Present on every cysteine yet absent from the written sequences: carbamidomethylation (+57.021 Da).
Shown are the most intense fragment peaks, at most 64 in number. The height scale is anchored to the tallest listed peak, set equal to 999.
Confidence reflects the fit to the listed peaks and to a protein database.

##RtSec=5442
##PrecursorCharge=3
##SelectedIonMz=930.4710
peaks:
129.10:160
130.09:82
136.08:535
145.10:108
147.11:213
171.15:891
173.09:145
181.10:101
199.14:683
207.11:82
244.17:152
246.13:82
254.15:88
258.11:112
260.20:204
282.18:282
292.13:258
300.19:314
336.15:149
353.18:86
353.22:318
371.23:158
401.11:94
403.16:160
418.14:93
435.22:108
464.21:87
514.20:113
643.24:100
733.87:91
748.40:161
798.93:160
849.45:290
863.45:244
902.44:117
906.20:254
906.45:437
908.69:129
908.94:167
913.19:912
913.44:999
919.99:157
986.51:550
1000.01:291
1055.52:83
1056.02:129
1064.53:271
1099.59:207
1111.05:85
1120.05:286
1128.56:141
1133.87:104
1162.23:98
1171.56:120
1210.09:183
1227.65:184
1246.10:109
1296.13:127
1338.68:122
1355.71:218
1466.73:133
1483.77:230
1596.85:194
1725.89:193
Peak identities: y1-H2O (129.10) | y1-NH3 (130.09) | Imm-Y (136.08) | int TA-CO (145.10) | y1 (147.11) | a2 (171.15) | int TA (173.09) | b2 (199.14) | y4++ (244.17) | int QE (258.11) | y2 (260.20) | b3-H2O (282.18) | int YQ (292.13) | b3 (300.19) | int TAY (336.15) | b4-H2O (353.22) | b4 (371.23) | int ECI (403.16) | int QEC (418.14) | int VTAY (435.22) | int TAYQ (464.21) | y12-NH3++ (733.87) | y6 (748.40) | y13++ (798.93) | y7 (849.45) | y14++ (863.45) | y15++ (919.99) | y8 (986.51) | y16++ (1000.01) | y17-H2O++ (1055.52) | y17-NH3++ (1056.02) | y17++ (1064.53) | y9 (1099.59) | y18-NH3++ (1120.05) | y18++ (1128.56) | y19++ (1210.09) | y10 (1227.65) | y21++ (1296.13) | y11-NH3 (1338.68) | y11 (1355.71) | y12-NH3 (1466.73) | y12 (1483.77) | y13 (1596.85) | y14 (1725.89)
Candidate: VVTAYQECIELQQQIHTCTNILK
ID confidence: 99%
Runners-up: none
Mods: only the fixed ones
Precursor error: +0.9 ppm
Cleavages seen: 19 of 22
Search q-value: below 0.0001
Protein match: LOW QUALITY PROTEIN: baculoviral IAP repeat-containing protein 6-like (LOC113492500, A0A7E5VBV7)
Organism: Trichoplusia ni
Precursor neutral mass: 2788.391 Da
Stretches of unproven order: C18-T19, N20-I21

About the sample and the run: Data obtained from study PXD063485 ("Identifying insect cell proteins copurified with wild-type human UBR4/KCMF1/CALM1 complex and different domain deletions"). The sample derives from Trichoplusia ni. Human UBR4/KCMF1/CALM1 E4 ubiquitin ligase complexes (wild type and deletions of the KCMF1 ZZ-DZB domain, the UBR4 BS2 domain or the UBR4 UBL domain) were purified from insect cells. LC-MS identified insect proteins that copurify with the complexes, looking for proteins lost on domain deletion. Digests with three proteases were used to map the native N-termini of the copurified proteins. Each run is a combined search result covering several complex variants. Sample details: strain: High Five cells; material: purified recombinant human UBR4/KCMF1/CALM1 complex with copurified insect proteins; extract: HisTrap affinity and size-exclusion purification. The proteins had been digested by trypsin. Tandem mass spectra were obtained on Orbitrap Exploris 480 by means of HCD fragmentation.